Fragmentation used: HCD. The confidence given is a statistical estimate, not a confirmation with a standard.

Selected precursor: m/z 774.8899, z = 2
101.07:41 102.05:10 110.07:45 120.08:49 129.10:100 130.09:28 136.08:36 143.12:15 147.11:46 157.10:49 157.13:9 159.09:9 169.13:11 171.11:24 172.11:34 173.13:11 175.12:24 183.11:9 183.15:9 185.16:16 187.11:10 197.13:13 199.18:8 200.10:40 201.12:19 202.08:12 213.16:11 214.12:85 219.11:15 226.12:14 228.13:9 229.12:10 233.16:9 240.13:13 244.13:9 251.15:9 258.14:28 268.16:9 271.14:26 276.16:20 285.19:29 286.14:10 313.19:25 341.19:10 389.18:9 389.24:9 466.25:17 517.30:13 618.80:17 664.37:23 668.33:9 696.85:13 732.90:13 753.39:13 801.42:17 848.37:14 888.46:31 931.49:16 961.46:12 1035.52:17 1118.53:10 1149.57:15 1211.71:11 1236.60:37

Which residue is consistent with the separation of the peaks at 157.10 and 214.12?
The peaks are 57.02 apart, matching glycine (G) with residue mass 57.02.

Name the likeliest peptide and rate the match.
[+43.0058]-LGVSNFSHFQIEK
Reliability: almost certain, 99%

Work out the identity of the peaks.
101.07 (imm(Q)), 102.05 (imm(E)), 110.07 (imm(H)), 120.08 (imm(F)), 129.10 (a(1)), 130.09 (y(1)-NH3), 147.11 (y(1)), 157.10 (b(1)), 187.11 (internal VS), 202.08 (internal SN), 214.12 (b(2)), 226.12 (internal GVS-H2O), 244.13 (internal GVS), 258.14 (y(2)-H2O), 276.16 (y(2)), 285.19 (a(3)), 313.19 (b(3)), 389.24 (y(3)), 517.30 (y(4)), 618.80 (y(10)^2), 664.37 (y(5)), 696.85 (y(12)^2), 801.42 (y(6)), 888.46 (y(7)), 1035.52 (y(8)), 1149.57 (y(9)), 1236.60 (y(10))

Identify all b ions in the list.
b1, b2 and b3.